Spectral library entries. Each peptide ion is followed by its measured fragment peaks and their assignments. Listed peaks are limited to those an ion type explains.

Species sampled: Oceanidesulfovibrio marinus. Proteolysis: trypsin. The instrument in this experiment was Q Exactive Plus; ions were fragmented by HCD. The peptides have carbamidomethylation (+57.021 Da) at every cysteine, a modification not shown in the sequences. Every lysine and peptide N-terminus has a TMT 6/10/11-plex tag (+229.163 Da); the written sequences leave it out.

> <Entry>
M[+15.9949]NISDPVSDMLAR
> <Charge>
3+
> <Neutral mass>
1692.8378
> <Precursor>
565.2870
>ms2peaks
    m/z 104.053 (49) immonium M
    m/z 158.092 (51) y1-NH3
    m/z 169.133 (575) PV-CO internal
    m/z 175.119 (273) y1
    m/z 185.092 (78) DP-CO internal
    m/z 197.128 (223) PV internal
    m/z 203.066 (81) SD internal
    m/z 213.086 (48) DP internal
    m/z 230.170 (158) tag ion
    m/z 246.155 (78) y2
    m/z 284.160 (61) PVS internal
    m/z 334.106 (58) SDM internal
    m/z 337.671 (46) y6-H2O²⁺
    m/z 359.239 (86) y3
    m/z 377.204 (73) b1
    m/z 427.250 (99) b2-CH4SO
    m/z 444.733 (203) y8²⁺
    m/z 490.280 (364) y4
    m/z 491.247 (457) b2
    m/z 540.333 (52) b3-CH4SO
    m/z 604.332 (167) b3
    m/z 605.300 (141) y5
    m/z 691.365 (109) b4
    m/z 692.338 (1000) y6
    m/z 742.392 (451) b5-CH4SO
    m/z 788.380 (60) b5-H2O
    m/z 791.408 (245) y7
    m/z 806.389 (553) b5
    m/z 888.460 (374) y8
    m/z 1003.484 (59) y9
Probability correct: 0.99

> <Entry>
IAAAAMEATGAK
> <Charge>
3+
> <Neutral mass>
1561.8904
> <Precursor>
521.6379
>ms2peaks
    m/z 102.055 (278) immonium E
    m/z 104.053 (527) immonium M
    m/z 145.097 (36) AT-CO internal
    m/z 155.081 (32) AT-H2O internal
    m/z 159.076 (61) TG internal
    m/z 173.092 (74) AT internal
    m/z 203.085 (29) AM internal
    m/z 230.170 (271) tag ion
    m/z 261.090 (181) ME internal
    m/z 303.194 (33) y4²⁺
    m/z 315.259 (29) a1
    m/z 329.707 (85) y5-H2O²⁺
    m/z 332.127 (45) AME internal
    m/z 343.254 (68) b1
    m/z 376.275 (493) y1
    m/z 414.291 (53) b2
    m/z 447.312 (316) y2
    m/z 485.328 (122) b3
    m/z 504.334 (664) y3
    m/z 556.365 (378) b4
    m/z 605.381 (296) y4
    m/z 627.402 (1000) b5
    m/z 658.408 (91) y5-H2O
    m/z 676.418 (119) y5
    m/z 758.442 (283) b6
    m/z 787.451 (48) y6-H2O
    m/z 805.461 (31) y6
    m/z 887.481 (114) b7
Probability correct: 0.99

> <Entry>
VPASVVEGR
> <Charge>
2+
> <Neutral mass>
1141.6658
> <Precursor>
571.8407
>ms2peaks
    m/z 112.087 (56) immonium R-NH3
    m/z 158.092 (82) y1-NH3
    m/z 175.119 (331) y1
    m/z 230.170 (1000) tag ion
    m/z 232.140 (409) y2
    m/z 301.243 (554) a1
    m/z 329.238 (868) b1
    m/z 683.431 (143) b5
    m/z 717.388 (54) y7
    m/z 782.493 (63) b6
    m/z 814.441 (943) y8
    m/z 911.541 (93) b7
Probability correct: 0.99